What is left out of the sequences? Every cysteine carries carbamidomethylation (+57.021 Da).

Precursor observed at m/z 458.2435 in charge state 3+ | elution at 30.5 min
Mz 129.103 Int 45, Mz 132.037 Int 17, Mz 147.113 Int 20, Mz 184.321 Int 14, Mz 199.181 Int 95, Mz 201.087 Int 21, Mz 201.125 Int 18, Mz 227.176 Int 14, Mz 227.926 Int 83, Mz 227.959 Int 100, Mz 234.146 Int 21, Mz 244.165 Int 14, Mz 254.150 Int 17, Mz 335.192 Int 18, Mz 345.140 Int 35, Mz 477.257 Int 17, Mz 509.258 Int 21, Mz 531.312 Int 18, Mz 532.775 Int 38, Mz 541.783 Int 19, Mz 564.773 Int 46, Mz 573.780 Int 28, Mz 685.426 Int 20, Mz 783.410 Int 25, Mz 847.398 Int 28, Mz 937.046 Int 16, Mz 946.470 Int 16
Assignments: 147.113 y1 +K, 234.146 y2 +S, 335.192 y3 +T, 847.398 y7, 946.470 y8 +V, 509.258 y9++ +A, 573.780 y10++ +E, 227.176 b2 +LI, 129.103 y1-H2O, 531.312 y5-CH4SO, 477.257 y9-CH4SO++, 541.783 y10-CH4SO++, 564.773 y10-H2O++, 199.181 a2
Peptide call: LIEAVDHM(+15.99)LTSK, probability 99%
Molecular formula: C59H101N15O20S; Theoretical neutral mass: 1371.7068 Da; Precursor mass error: +1.4 ppm; Share of listed intensity explained: 49%; Cleavages seen: 7 of 11; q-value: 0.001; Order taken from the database: D6-L9

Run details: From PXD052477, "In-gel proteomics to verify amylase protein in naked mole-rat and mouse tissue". The study covers Mus musculus and Heterocephalus glaber. Recorded for this sample: extract: in-gel tryptic digest. The protease used was trypsin. Peptides were fragmented with HCD and the spectra were recorded on Orbitrap Exploris 480.